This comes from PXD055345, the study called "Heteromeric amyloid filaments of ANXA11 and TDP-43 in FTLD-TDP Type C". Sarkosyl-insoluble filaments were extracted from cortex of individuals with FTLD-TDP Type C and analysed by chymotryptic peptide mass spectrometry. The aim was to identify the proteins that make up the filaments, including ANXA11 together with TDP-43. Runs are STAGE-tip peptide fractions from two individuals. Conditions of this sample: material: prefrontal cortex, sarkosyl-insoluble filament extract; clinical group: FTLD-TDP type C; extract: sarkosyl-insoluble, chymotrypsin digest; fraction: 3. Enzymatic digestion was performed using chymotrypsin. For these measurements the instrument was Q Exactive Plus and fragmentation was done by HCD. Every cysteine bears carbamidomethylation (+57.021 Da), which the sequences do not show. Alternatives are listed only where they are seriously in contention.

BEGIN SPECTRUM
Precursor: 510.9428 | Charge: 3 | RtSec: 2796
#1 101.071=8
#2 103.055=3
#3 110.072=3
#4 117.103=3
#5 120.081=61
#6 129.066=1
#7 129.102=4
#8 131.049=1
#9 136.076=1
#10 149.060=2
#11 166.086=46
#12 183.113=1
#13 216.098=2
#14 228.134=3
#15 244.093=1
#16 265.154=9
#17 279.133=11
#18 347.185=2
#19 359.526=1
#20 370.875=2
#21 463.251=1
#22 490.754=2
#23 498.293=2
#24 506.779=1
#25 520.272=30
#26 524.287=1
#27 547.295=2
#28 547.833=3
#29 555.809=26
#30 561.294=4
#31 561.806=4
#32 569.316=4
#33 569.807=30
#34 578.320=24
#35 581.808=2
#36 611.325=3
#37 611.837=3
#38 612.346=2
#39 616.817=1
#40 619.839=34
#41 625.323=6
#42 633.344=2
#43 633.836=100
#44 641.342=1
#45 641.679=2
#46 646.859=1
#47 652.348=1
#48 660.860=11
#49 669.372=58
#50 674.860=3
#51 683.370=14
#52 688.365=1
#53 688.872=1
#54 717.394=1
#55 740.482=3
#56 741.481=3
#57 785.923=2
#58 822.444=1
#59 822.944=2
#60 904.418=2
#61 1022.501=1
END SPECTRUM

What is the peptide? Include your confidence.
NEQRIRQNVQVF - secure

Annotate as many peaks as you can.
y1: 166.086
y2: 265.154
b2: 244.093
b5: 641.342
b7(2+): 463.251
b8(2+): 520.272
b9(2+): 569.807
b10(2+): 633.836
b11(2+): 683.370
b9-NH3(2+): 561.294
b10-NH3(2+): 625.323
b11-NH3(2+): 674.860
a2: 216.098
internal VQ: 228.134
immonium Q: 101.071
immonium F: 120.081